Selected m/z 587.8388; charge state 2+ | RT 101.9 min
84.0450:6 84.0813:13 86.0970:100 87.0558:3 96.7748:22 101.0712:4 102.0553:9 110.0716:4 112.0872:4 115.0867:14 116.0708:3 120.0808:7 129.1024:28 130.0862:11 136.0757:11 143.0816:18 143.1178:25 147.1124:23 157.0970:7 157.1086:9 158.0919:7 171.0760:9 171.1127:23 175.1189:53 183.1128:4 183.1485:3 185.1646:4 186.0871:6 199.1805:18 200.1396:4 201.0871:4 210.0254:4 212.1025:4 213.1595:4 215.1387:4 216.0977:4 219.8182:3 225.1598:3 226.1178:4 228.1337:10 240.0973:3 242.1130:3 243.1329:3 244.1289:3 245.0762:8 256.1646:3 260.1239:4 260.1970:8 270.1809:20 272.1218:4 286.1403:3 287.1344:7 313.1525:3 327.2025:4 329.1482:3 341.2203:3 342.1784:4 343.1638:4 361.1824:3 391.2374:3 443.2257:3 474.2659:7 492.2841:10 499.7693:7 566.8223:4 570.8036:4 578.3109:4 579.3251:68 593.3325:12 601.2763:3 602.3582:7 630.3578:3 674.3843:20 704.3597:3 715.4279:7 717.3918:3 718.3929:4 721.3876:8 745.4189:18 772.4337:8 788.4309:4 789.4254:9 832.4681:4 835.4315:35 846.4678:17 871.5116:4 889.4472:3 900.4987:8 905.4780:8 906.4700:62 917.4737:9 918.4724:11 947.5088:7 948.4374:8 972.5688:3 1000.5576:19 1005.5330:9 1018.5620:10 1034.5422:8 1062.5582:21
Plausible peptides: {"RIFQGIGVER": "99%"}
Chemical formula: C52H87N17O14
Theoretical neutral mass: 1173.6618 Da
Precursor mass error: +1.0 ppm
Intensity explained: 35%
Bonds covered: 7 of 9
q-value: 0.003
Order not fixed by the main ion series: F3-Q4, G5-I6
Peak assignments: 86.0970 = imm L/I; 579.3251 = precursor-NH3++; 175.1189 = y1; 270.1809 = int IGV; 1000.5576 = b9; 1018.5620 = y9; 228.1337 = int GIG; 157.1086 = y1-H2O; 102.0553 = imm E; 772.4337 = b7; 905.4780 = y8; 120.0808 = imm F; 287.1344 = y2-NH3; 158.0919 = y1-NH3; 715.4279 = b6; 84.0450 = imm E-H2O; 112.0872 = imm R-NH3; 327.2025 = int GIGV; 871.5116 = b8; 101.0712 = imm Q; 443.2257 = y4-NH3; 630.3578 = y6; 286.1403 = int GVE
Probably co-isolated: AASTTASLLEGR (2+, m/z 588.82): 143.0816 = b2; 361.1824 = y3; 474.2659 = y4; 674.3843 = y6; 745.4189 = y7; 846.4678 = y8; 947.5088 = y9; 1034.5422 = y10

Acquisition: Recorded for this sample: organism: Synechococcus; treatment: cyanophage infection. Peptides were produced with trypsin as the protease. MS instrument: Q Exactive | fragmentation: HCD.